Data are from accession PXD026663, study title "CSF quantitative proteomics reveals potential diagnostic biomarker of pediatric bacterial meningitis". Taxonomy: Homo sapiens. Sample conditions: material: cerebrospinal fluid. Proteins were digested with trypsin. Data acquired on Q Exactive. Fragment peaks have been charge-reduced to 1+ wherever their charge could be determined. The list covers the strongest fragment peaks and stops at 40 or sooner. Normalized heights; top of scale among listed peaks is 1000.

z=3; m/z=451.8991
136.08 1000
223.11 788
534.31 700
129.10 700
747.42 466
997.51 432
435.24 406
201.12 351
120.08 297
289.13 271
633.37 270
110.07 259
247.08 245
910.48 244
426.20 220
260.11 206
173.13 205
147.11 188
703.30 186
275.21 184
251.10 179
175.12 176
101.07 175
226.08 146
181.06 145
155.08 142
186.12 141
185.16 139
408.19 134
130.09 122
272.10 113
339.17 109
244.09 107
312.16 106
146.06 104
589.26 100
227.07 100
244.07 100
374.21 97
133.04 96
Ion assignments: 147.11 -> y1 +K | 275.21 -> y2 +K | 435.24 -> y3 +C[Carbamidomethyl] | 534.31 -> y4 +V | 633.37 -> y5 +V | 747.42 -> y6 +N | 374.21 -> y6++ | 910.48 -> y7 +Y | 997.51 -> y8 +S | 244.09 -> b2 +QD | 129.10 -> y1-H2O | 130.09 -> y1-NH3 | 226.08 -> b2-H2O | 227.07 -> b2-NH3 | 339.17 -> b3-H2O | 426.20 -> b4-H2O | 589.26 -> b5-H2O | 703.30 -> b6-H2O | 101.07 -> a1 | 173.13 -> int. IS-CO | 201.12 -> int. IS | 223.11 -> int. SY-CO | 251.10 -> int. SY | 260.11 -> int. VC[Carbamidomethyl] | 289.13 -> int. C[Carbamidomethyl]K | 133.04 -> immonium C(cam) | 136.08 -> immonium Y
Suggested sequence: QDISYNVVC[Carbamidomethyl]KK
P(correct): 99%
Modifications: carbamidomethylation on C9 | Formula: C58H96N16O19S | Monoisotopic mass: 1352.6758 Da | Error: -0.3 ppm | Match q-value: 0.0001 | Protein match: Ephrin type-A receptor 4 (EPHA4, P54764) | Position in protein: 358-368 | Species: Homo sapiens | Residues whose order the peaks leave open: Q1-D2